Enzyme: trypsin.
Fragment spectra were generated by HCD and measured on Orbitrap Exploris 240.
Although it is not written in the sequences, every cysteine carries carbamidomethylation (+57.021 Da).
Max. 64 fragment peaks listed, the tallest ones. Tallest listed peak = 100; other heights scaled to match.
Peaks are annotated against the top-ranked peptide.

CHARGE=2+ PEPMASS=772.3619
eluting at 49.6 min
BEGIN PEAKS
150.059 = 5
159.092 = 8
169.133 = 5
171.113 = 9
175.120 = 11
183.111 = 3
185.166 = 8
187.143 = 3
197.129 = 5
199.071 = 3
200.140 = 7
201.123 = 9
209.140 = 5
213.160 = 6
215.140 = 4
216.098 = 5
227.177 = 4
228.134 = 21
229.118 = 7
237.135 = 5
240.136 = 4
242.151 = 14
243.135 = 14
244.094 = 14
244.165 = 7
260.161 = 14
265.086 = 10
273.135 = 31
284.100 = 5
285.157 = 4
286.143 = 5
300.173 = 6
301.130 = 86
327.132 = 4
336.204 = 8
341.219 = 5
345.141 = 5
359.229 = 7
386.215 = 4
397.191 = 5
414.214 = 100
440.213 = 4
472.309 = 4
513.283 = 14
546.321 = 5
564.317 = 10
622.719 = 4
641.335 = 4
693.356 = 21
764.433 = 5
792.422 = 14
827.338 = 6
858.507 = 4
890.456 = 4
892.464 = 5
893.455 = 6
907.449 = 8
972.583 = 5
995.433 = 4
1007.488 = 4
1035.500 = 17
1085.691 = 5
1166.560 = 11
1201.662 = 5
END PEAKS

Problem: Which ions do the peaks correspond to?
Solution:
m/z 150.059: y1+
m/z 265.086: y2+
m/z 237.135: b2+
m/z 336.204: b3+
m/z 564.317: b5+
m/z 693.356: b6+
m/z 792.422: b7+
m/z 907.449: b8+
m/z 1035.500: b9+
m/z 1166.560: b10+
m/z 209.140: a2+
m/z 764.433: a7+

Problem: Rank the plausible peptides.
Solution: HVVLDEVDQMLDM
Confidence in the match: 0.99